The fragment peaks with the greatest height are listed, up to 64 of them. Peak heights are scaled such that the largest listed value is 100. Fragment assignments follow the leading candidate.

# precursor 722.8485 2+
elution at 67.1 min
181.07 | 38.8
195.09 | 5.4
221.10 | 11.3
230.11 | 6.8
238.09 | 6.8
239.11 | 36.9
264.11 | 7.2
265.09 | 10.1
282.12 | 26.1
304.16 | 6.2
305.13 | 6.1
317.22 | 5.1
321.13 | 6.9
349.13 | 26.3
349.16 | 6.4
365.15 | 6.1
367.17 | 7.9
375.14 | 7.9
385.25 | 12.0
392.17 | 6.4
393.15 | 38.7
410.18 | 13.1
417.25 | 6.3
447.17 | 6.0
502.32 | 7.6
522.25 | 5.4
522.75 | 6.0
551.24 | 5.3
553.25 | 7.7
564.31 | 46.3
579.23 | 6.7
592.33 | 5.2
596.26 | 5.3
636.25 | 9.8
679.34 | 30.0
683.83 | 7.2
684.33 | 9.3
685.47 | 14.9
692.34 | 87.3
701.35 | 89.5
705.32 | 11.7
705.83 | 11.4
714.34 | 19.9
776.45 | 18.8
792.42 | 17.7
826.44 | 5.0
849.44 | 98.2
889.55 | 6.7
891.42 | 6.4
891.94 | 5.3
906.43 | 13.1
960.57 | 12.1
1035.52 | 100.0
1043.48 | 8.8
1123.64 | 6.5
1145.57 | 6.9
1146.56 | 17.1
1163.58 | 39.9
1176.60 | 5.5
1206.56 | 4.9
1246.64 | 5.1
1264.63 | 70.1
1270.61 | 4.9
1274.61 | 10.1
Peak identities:
m/z 304.16: y2
m/z 417.25: y3
m/z 564.31: y4
m/z 679.34: y5
m/z 792.42: y6
m/z 849.44: y7
m/z 1035.52: y8
m/z 1163.58: y9
m/z 1264.63: y10
m/z 181.07: b1
m/z 282.12: b2
m/z 410.18: b3
m/z 1145.57: y9-H2O
m/z 1146.56: y9-NH3
m/z 264.11: b2-H2O
m/z 392.17: b3-H2O
m/z 393.15: b3-NH3
m/z 579.23: b4-NH3
m/z 636.25: b5-NH3
m/z 714.34: prec-NH3(2+)
m/z 230.11: int. TQ
Potential peptides:
1. (+43.01)-HTQWGIDFLER | 99%
Formula: C65H93N19O19
Theoretical neutral mass: 1443.6895 Da
Explained intensity: 53%
Cleavages seen: 9 of 10
Observed mass: 1443.682 Da
Stretches of unproven order: E10-R11

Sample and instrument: The sample was sourced from Homo sapiens. Sample details: strain: BT-474; material: cultured breast cancer cells; extract: full proteome, hydrophilic strong anion exchange fractionation; fraction: 20. Proteolytic enzyme: trypsin. Fragmentation: HCD.